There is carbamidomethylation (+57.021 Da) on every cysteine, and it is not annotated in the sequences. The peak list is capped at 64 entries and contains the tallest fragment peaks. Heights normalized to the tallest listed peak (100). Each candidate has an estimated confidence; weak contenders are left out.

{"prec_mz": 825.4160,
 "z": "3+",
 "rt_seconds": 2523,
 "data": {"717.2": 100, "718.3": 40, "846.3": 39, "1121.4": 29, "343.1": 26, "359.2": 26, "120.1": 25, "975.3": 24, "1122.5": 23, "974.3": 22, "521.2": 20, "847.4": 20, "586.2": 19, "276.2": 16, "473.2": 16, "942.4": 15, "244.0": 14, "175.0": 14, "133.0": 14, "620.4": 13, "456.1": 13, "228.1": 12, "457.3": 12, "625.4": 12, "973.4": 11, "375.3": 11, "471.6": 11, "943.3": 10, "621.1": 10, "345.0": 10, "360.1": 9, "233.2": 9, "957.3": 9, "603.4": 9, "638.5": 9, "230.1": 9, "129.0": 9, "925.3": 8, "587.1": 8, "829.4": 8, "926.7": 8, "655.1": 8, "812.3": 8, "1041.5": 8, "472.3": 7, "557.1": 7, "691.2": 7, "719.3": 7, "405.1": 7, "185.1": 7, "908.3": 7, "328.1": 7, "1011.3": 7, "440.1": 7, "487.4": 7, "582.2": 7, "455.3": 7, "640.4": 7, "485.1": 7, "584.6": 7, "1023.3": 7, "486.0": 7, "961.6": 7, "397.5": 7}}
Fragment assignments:
m/z 120.1: F immonium
m/z 175.0: y1+
m/z 228.1: y2-H2O+
m/z 244.0: b2+
m/z 328.1: b3-NH3+
m/z 343.1: y3+
m/z 345.0: b3+
m/z 359.2: y6++
m/z 440.1: y4-NH3+
m/z 456.1: b4-NH3+
m/z 473.2: b4+
m/z 586.2: b5+
m/z 587.1: b5+ isotope
m/z 717.2: y6+ or y12++
m/z 812.3: b7-NH3+
m/z 829.4: b7+ or y7-NH3+
m/z 846.3: y7+
m/z 847.4: y7+ isotope
m/z 925.3: b8-NH3+
m/z 942.4: b8+
m/z 943.3: b8+ isotope
m/z 974.3: y8+
m/z 1041.5: b9+
m/z 1121.4: y9+
m/z 1122.5: y9+ isotope
Leading candidate: DQTQLQDIVQALFQEPYNPAR
Posterior probability: 99%
Close rivals: none in contention
Error: +1.0 ppm
Share of listed intensity explained: 55%
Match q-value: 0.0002

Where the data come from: Species in the dataset: Drosophila melanogaster and Homo sapiens. Proteolysis: trypsin. Instrument: Orbitrap Fusion. Fragment m/z values are accurate only to about 0.5.